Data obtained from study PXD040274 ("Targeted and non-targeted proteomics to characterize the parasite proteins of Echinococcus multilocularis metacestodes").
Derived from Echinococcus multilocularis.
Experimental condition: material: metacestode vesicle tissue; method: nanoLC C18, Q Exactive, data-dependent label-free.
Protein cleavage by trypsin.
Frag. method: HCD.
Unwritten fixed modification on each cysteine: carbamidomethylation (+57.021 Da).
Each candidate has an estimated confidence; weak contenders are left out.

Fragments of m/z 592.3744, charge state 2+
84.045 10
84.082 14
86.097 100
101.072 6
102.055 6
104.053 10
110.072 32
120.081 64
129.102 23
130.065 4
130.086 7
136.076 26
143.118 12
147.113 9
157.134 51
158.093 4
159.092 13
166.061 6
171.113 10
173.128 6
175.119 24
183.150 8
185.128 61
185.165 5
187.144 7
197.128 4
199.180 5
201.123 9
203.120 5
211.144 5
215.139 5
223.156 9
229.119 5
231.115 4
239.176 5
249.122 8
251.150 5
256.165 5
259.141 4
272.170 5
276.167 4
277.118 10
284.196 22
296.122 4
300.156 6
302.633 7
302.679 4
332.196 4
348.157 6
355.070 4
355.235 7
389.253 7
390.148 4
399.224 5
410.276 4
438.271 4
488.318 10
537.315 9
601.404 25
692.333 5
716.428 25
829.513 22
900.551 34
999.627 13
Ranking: {"ALVALDLVITR": 0.99}
Mods: none
Backbone bonds with an ion: 9 of 10
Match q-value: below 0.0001
Species: Echinococcus multilocularis
Observed mass: 1182.734 Da
Stretches of unproven order: A1-L2
Peak assignments:
84.045 10 ?
84.082 14 ?
86.097 100 Imm-L/I
101.072 6 ?
102.055 6 ?
104.053 10 ?
110.072 32 ?
120.081 64 ?
129.102 23 ?
130.065 4 ?
130.086 7 ?
136.076 26 ?
143.118 12 int(VA-CO)
147.113 9 ?
157.134 51 a2
158.093 4 y1-NH3
159.092 13 ?
166.061 6 ?
171.113 10 int(VA)
173.128 6 ?
175.119 24 y1
183.150 8 ?
185.128 61 b2
185.165 5 ?
187.144 7 int(IT-CO)
197.128 4 int(IT-H2O)
199.180 5 ?
201.123 9 int(LD-CO)
203.120 5 ?
211.144 5 ?
215.139 5 int(IT)
223.156 9 ?
229.119 5 int(LD)
231.115 4 ?
239.176 5 ?
249.122 8 ?
251.150 5 ?
256.165 5 ?
259.141 4 y2-NH3
272.170 5 ?
276.167 4 y2
277.118 10 ?
284.196 22 b3
296.122 4 ?
300.156 6 int(ALD)
302.633 7 ?
302.679 4 ?
332.196 4 ?
348.157 6 ?
355.070 4 ?
355.235 7 b4
389.253 7 y3
390.148 4 ?
399.224 5 int(VALD)
410.276 4 ?
438.271 4 ?
488.318 10 y4
537.315 9 ?
601.404 25 y5
692.333 5 ?
716.428 25 y6
829.513 22 y7
900.551 34 y8
999.627 13 y9